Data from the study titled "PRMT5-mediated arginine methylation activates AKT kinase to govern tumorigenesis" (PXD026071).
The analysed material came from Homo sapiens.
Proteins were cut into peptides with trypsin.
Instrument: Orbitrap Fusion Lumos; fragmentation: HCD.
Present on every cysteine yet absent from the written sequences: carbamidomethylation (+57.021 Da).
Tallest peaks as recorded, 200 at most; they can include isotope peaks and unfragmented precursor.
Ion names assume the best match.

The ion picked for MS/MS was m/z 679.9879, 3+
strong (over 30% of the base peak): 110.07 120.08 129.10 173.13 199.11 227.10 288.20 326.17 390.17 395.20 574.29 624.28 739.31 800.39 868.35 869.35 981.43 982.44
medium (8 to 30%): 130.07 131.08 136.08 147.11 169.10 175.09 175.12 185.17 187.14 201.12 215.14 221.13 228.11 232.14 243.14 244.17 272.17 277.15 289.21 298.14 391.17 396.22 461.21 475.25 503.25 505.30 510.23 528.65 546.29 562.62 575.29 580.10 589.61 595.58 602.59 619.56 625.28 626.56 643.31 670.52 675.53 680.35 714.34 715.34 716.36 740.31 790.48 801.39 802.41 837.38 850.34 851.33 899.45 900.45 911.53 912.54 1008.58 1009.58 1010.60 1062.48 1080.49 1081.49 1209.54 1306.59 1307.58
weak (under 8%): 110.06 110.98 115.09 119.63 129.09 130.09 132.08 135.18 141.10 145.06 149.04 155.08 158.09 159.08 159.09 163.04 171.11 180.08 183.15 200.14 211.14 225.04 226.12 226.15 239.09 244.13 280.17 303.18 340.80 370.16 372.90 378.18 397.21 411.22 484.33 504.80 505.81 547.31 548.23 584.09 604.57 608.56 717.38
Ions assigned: 868.35 [y7] | 739.31 [y6] | 395.20 [y3] | 981.43 [y8] | 624.28 [y5] | 574.29 [internal PEYLA] | 390.17 [internal PEY] | 869.35 [y7+i] | 982.44 [y8+i] | 326.17 [internal PEV] | 175.12 [y1] | 136.08 [Y immonium] | 740.31 [y6+i] | 1080.49 [y9] | 503.25 [internal PEYL] | 850.34 [y7-H2O] | 232.14 [y2] | 575.29 [internal PEYLA+i] | 510.23 [y4] | 625.28 [y5+i] | 298.14 [internal APE] | 714.34 [b7-H2O] | 1081.49 [y9+i] | 1306.59 [y11] | 643.31 [b6-H2O] | 1062.48 [y9-H2O] | 391.17 [internal PEY+i] | 1209.54 [y10] | 131.08 [a2] | 715.34 [b7-H2O+i] | 548.23 [b5] | 411.22 [internal LAPE] | 378.18 [y3-NH3] | 397.21 [internal APEV] | 158.09 [y1-NH3] | 370.16 [y6(2+)] | 159.08 [b2]
Suggested sequence: GTPEYLAPEVLEDNDYGR, probability 99%
Modifications: none | Molecular formula: C89H132N22O33 | Precursor error: +4.5 ppm | Backbone bonds with an ion: 13 of 17 | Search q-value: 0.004 | Measured neutral mass: 2036.942 Da | Residues the ladder does not order: G1-T2, P3-Y5, L6-A7